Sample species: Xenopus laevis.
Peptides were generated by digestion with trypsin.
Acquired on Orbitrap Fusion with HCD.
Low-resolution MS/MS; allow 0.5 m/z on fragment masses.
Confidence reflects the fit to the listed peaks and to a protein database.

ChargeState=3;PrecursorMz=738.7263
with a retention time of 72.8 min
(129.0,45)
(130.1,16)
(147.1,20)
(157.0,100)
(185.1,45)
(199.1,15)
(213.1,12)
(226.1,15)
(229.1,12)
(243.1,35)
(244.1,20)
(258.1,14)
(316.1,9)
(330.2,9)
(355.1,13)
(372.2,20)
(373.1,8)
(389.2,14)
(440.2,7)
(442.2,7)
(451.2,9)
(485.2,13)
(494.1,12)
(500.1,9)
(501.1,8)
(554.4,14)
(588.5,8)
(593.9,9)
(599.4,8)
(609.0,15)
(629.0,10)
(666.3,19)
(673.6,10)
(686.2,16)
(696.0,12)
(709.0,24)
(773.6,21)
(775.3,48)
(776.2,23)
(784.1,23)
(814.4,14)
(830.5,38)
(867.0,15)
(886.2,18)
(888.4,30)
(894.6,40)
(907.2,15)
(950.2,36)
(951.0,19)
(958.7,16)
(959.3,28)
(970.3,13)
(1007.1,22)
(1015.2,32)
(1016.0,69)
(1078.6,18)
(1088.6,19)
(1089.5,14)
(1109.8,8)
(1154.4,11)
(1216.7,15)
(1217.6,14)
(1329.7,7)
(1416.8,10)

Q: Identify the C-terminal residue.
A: That is lysine (K).

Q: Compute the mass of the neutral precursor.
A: Taking the proton mass 1.00728 off the m/z and then multiplying by 3 gives 2213.157 Da.

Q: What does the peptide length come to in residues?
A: Length: 20 residues.

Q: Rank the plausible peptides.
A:
1) ALNQEIESLKEALGNSQLEK - 0.99

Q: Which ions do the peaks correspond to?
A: y1+ (147.1), y3+ (389.2), y7+ (775.3), y8+ (888.4), y9+ (959.3), y10+ (1088.6), y11+ (1216.7), y11++ (609.0), y12+ (1329.7), y13+ (1416.8), y13++ (709.0), y14++ (773.6), y16++ (894.6), y17++ (958.7), y18++ (1015.2), b2+ (185.1), y1-H2O+ (129.0), y2-H2O+ (258.1), y3-NH3+ (372.2), a2+ (157.0), y7+ M+1 (776.2), y10+ M+1 (1089.5), y11+ M+1 (1217.6)

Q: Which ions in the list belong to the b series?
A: b2.